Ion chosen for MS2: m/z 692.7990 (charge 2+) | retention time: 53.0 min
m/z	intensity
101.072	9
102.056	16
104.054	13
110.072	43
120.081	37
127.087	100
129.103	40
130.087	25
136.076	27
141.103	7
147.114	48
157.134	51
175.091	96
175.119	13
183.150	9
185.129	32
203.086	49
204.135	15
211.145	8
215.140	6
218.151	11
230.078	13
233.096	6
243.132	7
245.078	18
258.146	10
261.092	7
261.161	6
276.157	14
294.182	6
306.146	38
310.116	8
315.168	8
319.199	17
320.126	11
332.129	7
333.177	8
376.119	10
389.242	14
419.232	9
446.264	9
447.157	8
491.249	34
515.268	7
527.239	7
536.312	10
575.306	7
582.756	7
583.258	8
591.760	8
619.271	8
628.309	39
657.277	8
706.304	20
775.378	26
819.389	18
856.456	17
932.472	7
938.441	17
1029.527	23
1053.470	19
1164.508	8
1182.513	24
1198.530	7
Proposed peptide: AMEDYFHGDTAK, 99%
Mods: none
Formula: C60H85N15O21S
Monoisotopic mass: 1383.5765 Da
Intensity explained: 60%
Backbone bonds with an ion: 10 of 11
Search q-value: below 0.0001
Organism: Candida albicans
Assignments: imm(E) 102.056, imm(M) 104.054, imm(H) 110.072, imm(F) 120.081, y1-H2O 129.103, y1-NH3 130.087, imm(Y) 136.076, y1 147.114, a2 175.091, b2 203.086, y2 218.151, int(ME-CO) 233.096, int(ED) 245.078, int(ME) 261.092, y6-NH3++ 306.146, int(HGD) 310.116, y3 319.199, b3 332.129, int(MED) 376.119, b4 447.157, y5 491.249, y9++ 527.239, y10-H2O++ 582.756, y10-H2O++ 13C 583.258, y10++ 591.760, y6 628.309, y11++ 657.277, y7 775.378, y8 938.441, y9 1053.470, y10-H2O 1164.508, y10 1182.513

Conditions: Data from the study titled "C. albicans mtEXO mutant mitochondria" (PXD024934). Source organism: Candida albicans. Recorded for this sample: material: isolated mitochondria; extract: FASP trypsin digest. Enzymatic digestion was performed using trypsin. Precursors were fragmented using HCD; instrument: LTQ Orbitrap Elite.